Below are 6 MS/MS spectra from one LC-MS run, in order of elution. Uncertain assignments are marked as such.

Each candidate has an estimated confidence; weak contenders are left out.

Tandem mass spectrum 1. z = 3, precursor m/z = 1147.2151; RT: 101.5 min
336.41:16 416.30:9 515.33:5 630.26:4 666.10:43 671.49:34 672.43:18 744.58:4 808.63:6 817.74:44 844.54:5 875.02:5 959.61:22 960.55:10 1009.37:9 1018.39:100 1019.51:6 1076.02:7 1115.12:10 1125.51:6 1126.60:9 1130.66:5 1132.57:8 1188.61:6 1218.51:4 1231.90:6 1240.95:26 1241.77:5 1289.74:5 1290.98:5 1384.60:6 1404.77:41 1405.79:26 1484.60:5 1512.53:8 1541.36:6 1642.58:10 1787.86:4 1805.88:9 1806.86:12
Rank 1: no reliable match

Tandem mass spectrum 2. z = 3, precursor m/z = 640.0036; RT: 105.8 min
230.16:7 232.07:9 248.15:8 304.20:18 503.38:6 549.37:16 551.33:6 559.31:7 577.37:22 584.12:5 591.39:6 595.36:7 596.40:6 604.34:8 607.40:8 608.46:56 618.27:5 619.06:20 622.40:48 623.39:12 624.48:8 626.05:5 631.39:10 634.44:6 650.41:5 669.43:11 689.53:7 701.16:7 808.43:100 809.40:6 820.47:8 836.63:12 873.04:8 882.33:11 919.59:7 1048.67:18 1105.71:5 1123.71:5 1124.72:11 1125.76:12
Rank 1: no confident match

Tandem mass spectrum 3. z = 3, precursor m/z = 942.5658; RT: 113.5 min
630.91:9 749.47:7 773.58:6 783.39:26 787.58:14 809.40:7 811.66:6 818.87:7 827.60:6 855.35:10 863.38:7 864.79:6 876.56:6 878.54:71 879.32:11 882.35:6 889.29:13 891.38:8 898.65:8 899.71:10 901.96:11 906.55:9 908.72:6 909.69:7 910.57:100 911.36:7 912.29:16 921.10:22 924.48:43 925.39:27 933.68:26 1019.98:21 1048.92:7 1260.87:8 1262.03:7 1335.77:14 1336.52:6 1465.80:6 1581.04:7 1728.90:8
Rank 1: [+229.1629]-YAQVK[+229.1629]PDGTYVK[+229.1629]PLSNK[+229.1629] isolated at M+1
Conf.: 0.40
Ion assignments:
mz,ion
783.39,y10++
1019.98,b12++
787.58,y5
889.29,y12++
630.91,b7++
1260.87,b7
1048.92,b5
1262.03,b7 M+1

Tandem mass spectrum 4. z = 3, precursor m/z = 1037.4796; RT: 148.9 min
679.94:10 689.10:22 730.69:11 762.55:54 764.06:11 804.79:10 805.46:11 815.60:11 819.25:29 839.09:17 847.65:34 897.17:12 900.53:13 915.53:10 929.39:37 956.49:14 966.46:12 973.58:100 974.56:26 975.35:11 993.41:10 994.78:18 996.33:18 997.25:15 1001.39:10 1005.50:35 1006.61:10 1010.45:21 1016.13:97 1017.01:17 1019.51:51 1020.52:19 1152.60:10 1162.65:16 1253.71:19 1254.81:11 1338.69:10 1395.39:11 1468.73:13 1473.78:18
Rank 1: [+229.1629]-YYNQSAGGSHTIQ[+0.9840]RMYGC[+57.0215]DVGSDRR isolated at M+2
Conf.: 0.25
Lower-ranked matches: [+229.1629]-YYN[+0.9840]QSAGGSHTIQRMYGC[+57.0215]DVGSDRR isolated at M+2, probability 0.20; [+229.1629]-YYNQ[+0.9840]SAGGSHTIQRMYGC[+57.0215]DVGSDRR isolated at M+2, probability 0.10
Ion assignments under the best match:
mz,ion
819.25,b13++
956.49,b6

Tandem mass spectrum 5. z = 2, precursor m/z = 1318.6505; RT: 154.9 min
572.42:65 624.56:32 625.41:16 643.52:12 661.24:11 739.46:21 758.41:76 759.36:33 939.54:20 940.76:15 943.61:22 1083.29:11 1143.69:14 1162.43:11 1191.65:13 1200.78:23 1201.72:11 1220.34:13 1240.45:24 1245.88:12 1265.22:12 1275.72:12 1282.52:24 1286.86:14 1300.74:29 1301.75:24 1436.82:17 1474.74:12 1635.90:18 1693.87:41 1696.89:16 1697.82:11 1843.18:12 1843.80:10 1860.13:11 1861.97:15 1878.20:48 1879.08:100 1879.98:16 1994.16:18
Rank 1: [+229.1629]-NIDADGQGFC[+57.0215]QGGFSIDFTK[+229.1629] isolated at M+1
Conf.: 0.98
Ion assignments:
mz,ion
1879.08,b16-H2O
758.41,b5
572.42,b3
1878.20,y15
759.36,b5 M+1
624.56,y3
1200.78,y9
943.61,b7
739.46,y4
939.54,y6
1994.16,b17-H2O
1635.90,y12
1696.89,b14
1143.69,y8
1474.74,b12-H2O
643.52,b4
1697.82,b14 M+1
1860.13,y15-H2O
1201.72,y9 M+1

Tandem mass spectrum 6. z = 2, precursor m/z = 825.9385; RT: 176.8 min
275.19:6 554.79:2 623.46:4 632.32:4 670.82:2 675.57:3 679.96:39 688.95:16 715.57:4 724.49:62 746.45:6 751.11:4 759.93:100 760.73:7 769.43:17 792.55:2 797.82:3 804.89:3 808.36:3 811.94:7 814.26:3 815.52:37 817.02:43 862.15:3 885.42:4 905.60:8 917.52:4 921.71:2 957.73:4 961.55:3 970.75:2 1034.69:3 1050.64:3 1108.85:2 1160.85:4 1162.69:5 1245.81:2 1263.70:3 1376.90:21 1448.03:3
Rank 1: [+229.1629]-YVNWIQ[+0.9840]QTIAAN
Conf.: 0.85
Lower-ranked matches: [+229.1629]-YVNWIQQ[+0.9840]TIAAN, probability 0.15
Ion assignments under the best match:
mz,ion
817.02,p-H2O++
1376.90,b9
905.60,b5
746.45,y7
275.19,y3
1162.69,b7
1034.69,b6
1263.70,b8
1448.03,b10
792.55,b4
1245.81,b8-H2O

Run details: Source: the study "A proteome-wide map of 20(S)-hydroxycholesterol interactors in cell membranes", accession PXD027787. In terms of species, the sample is from Mus musculus. Recorded for this sample: strain: NIH3T3; material: cell lysate; extract: biotinylated 20(S)-hydroxycholesterol probe pulldown; method: TMT10plex labelling, real-time search. Proteins were subjected to digestion with trypsin. Fragmentation used: CID. The fragment scans are low resolution (about ±0.5 m/z).